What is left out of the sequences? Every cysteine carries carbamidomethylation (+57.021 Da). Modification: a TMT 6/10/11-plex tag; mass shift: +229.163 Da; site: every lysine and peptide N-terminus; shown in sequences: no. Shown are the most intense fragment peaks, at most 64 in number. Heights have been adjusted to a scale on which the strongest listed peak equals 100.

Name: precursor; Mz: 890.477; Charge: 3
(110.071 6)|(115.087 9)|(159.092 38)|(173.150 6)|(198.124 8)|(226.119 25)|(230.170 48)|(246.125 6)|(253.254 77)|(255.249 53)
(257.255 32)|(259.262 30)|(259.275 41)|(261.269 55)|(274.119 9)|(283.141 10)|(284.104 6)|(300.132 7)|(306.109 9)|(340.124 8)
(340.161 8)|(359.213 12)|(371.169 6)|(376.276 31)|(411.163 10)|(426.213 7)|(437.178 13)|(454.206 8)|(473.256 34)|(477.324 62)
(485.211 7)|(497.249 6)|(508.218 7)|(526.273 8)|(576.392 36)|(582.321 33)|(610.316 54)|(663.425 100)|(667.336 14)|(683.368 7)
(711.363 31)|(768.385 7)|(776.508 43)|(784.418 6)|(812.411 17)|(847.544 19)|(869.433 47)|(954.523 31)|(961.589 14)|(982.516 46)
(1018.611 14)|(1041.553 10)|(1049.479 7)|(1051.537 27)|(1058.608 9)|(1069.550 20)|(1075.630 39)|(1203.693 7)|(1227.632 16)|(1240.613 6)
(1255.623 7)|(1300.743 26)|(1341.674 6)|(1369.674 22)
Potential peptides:
* ENHTTGLSWNPQGGNALSVTK | confident
Matched intensity: 71%; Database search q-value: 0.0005; Organism: Mytilus galloprovincialis; Observed mass: 2668.409 Da; Residues whose order the peaks leave open: none
Annotated peaks: 663.425 -> y4+, 477.324 -> y2+, 610.316 -> b3+, 230.170 -> whole tag, 869.433 -> b6+, 982.516 -> b7+, 776.508 -> y5+, 1075.630 -> y9+, 159.092 -> imm(W), 576.392 -> y3+, 473.256 -> b2+, 582.321 -> a3+, 954.523 -> a7+, 376.276 -> y1+, 711.363 -> b4+, 1051.537 -> b8-H2O+, 1300.743 -> y11+, 226.119 -> internal PQ, 1369.674 -> b10+, 1069.550 -> b8+, 847.544 -> y6+, 812.411 -> b5+, 1227.632 -> a9+, 1018.611 -> y8+, 961.589 -> y7+, 359.213 -> b1+, 283.141 -> internal PQG, 1041.553 -> a8+, 1058.608 -> y9-NH3+, 274.119 -> internal SW, 198.124 -> internal PQ-CO, 340.161 -> internal HTT, 526.273 -> b8-H2O++, 454.206 -> internal NHTT, 426.213 -> b6-H2O++, 683.368 -> a4+, 1255.623 -> b9+, 300.132 -> internal GGNA, 1203.693 -> y10+, 246.125 -> internal SW-CO, 110.071 -> imm(H), 784.418 -> a5+, 1341.674 -> a10+

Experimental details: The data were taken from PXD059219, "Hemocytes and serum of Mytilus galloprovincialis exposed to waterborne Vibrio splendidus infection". Sampled organism(s): Mytilus galloprovincialis. The sample: run type: fraction series; material: hemocytes; tmt mix: 5 control and 5 Vibrio splendidus infected pools; fraction: high pH fraction 6. Digested with trypsin. Tandem mass spectra were obtained on LTQ Orbitrap Elite.